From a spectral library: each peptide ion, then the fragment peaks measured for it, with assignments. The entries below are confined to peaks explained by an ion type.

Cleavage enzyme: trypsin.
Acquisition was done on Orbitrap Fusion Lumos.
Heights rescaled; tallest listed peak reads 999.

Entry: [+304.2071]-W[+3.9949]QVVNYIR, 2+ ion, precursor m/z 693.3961
(271.176,287) "y2-NH3"
(288.202,187) "y2"
(305.214,238) "cleaved tag"
(377.180,189) "int(VNY)"
(434.239,215) "y3-NH3"
(451.264,189) "y3"
(495.288,632) "b1"
(548.283,442) "y4-NH3"
(565.310,315) "y4"
(623.346,927) "b2"
(647.352,125) "y5-NH3"
(664.376,373) "y5"
(684.391,198) "prec-H2O^2+"
(684.882,258) "prec-NH3^2+"
(722.414,955) "b3"
(763.444,365) "y6"
(821.480,566) "b4"
(874.483,113) "y7-NH3"
(891.503,749) "y7"
(907.527,98) "a5"
(935.525,999) "b5"
(1098.590,401) "b6"
ID confidence: fairly confident

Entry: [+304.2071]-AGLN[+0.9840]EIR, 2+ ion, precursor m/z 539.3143
(175.119,478) "y1"
(271.175,126) "y2-NH3"
(288.202,999) "y2"
(305.214,109) "cleaved tag"
(376.251,154) "b1"
(399.235,83) "y3-H2O"
(415.183,96) "int(GLN[+0.9840]E)"
(417.245,670) "y3"
(433.274,65) "b2"
(515.243,91) "y4-NH3"
(518.356,52) "a3"
(530.305,78) "prec-H2O^2+"
(532.268,66) "y4"
(546.355,197) "b3"
(661.383,697) "b4"
(702.377,86) "y6"
(762.430,120) "a5"
(790.426,756) "b5"
ID confidence: confident

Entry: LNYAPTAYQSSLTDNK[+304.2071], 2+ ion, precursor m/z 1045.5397
(136.076,125) "Y immonium"
(199.107,122) "int(PT)"
(228.134,999) "b2"
(252.134,280) "int(APT-H2O)"
(270.145,265) "int(APT)"
(278.113,158) "int(NY)"
(305.214,109) "cleaved tag"
(349.149,209) "int(NYA)"
(391.196,930) "b3"
(433.206,189) "int(YAPT)"
(451.319,326) "y1"
(462.237,176) "b4"
(561.268,214) "int(PTAYQ)"
(565.360,948) "y2"
(680.389,565) "y3"
(781.434,898) "y4"
(814.924,280) "y12^2+"
(894.521,369) "y5"
(981.545,593) "y6"
(1050.569,156) "y7-H2O"
(1068.586,969) "y7"
(1179.615,276) "y8-NH3"
(1196.646,374) "y8"
(1359.703,558) "y9"
(1430.739,274) "y10"
(1611.824,126) "y12-NH3"
(1628.845,612) "y12"
ID confidence: confident

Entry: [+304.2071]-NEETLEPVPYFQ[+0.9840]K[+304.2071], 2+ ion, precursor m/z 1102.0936
(305.213,155) "cleaved tag"
(451.319,425) "y1"
(580.360,267) "y2"
(677.342,410) "b3"
(727.426,211) "y3"
(778.388,587) "b4"
(873.460,166) "b5-H2O"
(891.470,279) "b5"
(987.548,999) "y5"
(1020.510,791) "b6"
(1117.564,189) "b7"
(1183.669,366) "y7"
(1184.666,375) "y7 M+1"
(1216.634,196) "b8"
(1217.642,234) "b8 M+1"
ID confidence: confident

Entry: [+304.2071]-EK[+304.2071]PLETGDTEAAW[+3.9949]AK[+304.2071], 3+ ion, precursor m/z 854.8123
(305.214,268) "cleaved tag"
(433.783,417) "b2^2+"
(434.255,317) "b1"
(451.319,999) "y1"
(522.356,965) "y2"
(538.852,216) "b4^2+"
(603.372,437) "b5^2+"
(653.897,232) "b6^2+"
(682.405,108) "b7^2+"
(695.406,216) "y3-NH3"
(712.430,833) "y3"
(739.920,864) "b8^2+"
(783.467,647) "y4"
(790.444,390) "b9^2+"
(845.959,314) "b10-H2O^2+"
(849.141,290) "prec-NH3^3+"
(866.559,350) "b2"
(890.484,497) "b11^2+"
(890.985,625) "b11^2+ M+1"
(926.001,350) "b12^2+"
(983.551,133) "y6"
(1021.035,91) "b13^2+"
(1065.085,80) "y14^2+"
(1065.594,145) "y14^2+ M+1"
(1084.594,310) "y7"
(1357.687,145) "y10"
(1696.872,194) "y13"
ID confidence: fairly confident

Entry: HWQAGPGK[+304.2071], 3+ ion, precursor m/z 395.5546
(110.071,144) "H immonium"
(226.605,70) "b3^2+"
(262.123,21) "b4^2+"
(296.150,157) "a2"
(303.200,286) "y3^2+"
(305.214,68) "cleaved tag"
(324.145,271) "b2"
(424.208,18) "a3"
(434.193,290) "b3-H2O"
(451.319,228) "y1"
(452.203,258) "b3"
(508.341,999) "y2"
(523.238,66) "b4"
(552.266,56) "a5"
(580.261,186) "b5"
(605.393,128) "y3"
ID confidence: confident